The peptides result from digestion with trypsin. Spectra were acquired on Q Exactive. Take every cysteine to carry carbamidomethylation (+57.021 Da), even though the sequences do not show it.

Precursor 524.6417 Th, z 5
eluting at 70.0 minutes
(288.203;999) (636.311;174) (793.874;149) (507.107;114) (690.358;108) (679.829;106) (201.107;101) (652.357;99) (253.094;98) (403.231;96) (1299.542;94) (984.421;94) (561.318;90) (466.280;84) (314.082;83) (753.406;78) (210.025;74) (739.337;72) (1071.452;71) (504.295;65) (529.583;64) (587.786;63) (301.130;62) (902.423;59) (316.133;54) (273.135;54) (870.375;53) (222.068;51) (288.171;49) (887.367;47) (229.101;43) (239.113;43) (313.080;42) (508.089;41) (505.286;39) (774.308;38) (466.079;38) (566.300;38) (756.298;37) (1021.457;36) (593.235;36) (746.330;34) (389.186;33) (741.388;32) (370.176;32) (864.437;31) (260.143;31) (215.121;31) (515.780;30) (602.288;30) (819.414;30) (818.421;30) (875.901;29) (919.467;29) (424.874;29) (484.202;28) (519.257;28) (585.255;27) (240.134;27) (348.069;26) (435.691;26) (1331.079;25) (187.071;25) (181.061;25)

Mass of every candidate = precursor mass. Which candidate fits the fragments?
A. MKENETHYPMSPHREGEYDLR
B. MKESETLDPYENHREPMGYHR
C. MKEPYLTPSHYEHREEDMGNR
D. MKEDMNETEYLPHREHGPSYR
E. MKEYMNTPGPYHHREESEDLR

A: MKENETHYPMSPHREGEYDLR.

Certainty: 99%
Annotation: y2 at 288.203, y10(2+) at 636.311, y13(2+) at 793.874, y11(2+) at 679.829, int. PM-CO at 201.107, y3 at 403.231, y13(3+) at 529.583, y9(2+) at 587.786, int. HY at 301.130, int. PMS at 316.133, int. HY-CO at 273.135, b7 at 870.375, int. PM at 229.101, int. TH at 239.113, y4 at 566.300, b3 at 389.186, b2 at 260.143, y8(2+) at 519.257, b7(2+) at 435.691, int. EG at 187.071
Likely interfering peptide: RYLAGEQTWYKR (3+), giving y3 at 466.280, b4 at 504.295, b5 at 561.318, y4 at 652.357, b6 at 690.358, y5 at 753.406, b7 at 818.421, b8 at 919.467